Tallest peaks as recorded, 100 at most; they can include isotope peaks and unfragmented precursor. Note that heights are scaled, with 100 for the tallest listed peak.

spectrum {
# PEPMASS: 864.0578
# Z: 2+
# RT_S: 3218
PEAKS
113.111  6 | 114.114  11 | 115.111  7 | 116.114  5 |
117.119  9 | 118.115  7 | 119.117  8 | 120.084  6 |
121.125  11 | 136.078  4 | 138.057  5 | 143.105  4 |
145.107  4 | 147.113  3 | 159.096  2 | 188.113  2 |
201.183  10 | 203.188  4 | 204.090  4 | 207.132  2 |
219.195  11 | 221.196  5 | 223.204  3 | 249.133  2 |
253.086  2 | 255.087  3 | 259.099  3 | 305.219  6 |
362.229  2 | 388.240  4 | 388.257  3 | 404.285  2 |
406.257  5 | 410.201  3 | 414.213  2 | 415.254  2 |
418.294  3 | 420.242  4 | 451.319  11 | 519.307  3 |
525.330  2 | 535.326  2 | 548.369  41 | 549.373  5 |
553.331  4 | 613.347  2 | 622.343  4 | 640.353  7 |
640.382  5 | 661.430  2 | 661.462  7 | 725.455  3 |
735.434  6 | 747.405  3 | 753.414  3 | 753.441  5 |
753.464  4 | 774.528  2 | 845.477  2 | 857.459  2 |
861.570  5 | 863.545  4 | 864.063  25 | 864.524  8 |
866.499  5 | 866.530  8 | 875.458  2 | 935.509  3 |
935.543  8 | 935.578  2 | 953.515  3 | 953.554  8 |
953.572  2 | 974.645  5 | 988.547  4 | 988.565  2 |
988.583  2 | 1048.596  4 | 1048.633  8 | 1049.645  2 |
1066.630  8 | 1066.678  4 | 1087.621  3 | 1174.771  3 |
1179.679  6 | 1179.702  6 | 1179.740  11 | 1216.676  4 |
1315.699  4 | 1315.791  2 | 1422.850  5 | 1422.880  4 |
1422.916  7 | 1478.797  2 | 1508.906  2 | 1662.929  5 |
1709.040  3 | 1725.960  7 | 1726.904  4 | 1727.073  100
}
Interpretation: (itraq8)-TFSLLSLLPK(itraq8) (99%)
Modifications: an iTRAQ 8-plex tag on the N-terminus and an iTRAQ 8-plex tag on K10 | Elemental formula: C68[13C]14H139N17[15N]2O20 | Monoisotopic mass: 1726.0854 Da | Error: +9.0 ppm | Cleavages seen: 9 of 9 | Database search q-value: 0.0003 | Residues the ladder does not order: none
Assignments: 451.319 y1, 548.369 y2, 661.462 y3, 774.528 y4, 861.570 y5, 974.645 y6, 1174.771 y8, 661.430 y9 2+, 406.257 b1, 553.331 b2, 640.353 b3, 753.441 b4, 866.530 b5, 953.554 b6, 1066.630 b7, 1179.740 b8, 535.326 b2-H2O, 622.343 b3-H2O, 735.434 b4-H2O, 935.543 b6-H2O, 1048.633 b7-H2O, 525.330 a2, 113.111 tag reporter, 114.114 tag reporter, 115.111 tag reporter, 116.114 tag reporter, 117.119 tag reporter, 118.115 tag reporter, 119.117 tag reporter, 549.373 y2 M+1, 1049.645 b7-H2O M+1

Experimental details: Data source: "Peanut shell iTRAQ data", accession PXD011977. Species sampled: Arachis hypogaea. Conditions of this sample: run type: fraction series; material: shell; extract: high-pH reversed-phase peptide fraction; itraq channels: mixed treatment conditions. Proteins were subjected to digestion with trypsin. Acquired on TripleTOF 5600.